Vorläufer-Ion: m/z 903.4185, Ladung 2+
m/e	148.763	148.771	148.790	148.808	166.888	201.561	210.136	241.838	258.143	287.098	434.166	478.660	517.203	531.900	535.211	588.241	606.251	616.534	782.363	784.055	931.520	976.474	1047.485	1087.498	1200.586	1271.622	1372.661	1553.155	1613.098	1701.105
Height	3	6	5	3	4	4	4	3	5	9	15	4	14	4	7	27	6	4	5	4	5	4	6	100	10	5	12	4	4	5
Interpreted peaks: 1087.498 (y10+); 1200.586 (y11+ +I); 1271.622 (y12+ +A); 1372.661 (y13+ +T); 287.098 (b2+ +[Carbamidomethyl]-DN); 434.166 (b3+ +F); 535.211 (b4+ +T); 606.251 (b5+ +A); 517.203 (b4-H2O+); 588.241 (b5-H2O+)
Putative peptide: [Carbamidomethyl]-DNFTAIPEGTNGVEER
Estimated confidence: 40%
Other contenders: anything else (prob. 60%)

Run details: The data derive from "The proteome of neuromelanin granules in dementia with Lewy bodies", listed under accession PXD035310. Species of origin: Homo sapiens. Digestion protease: trypsin. Precursors were fragmented using HCD; instrument: Orbitrap Fusion Lumos.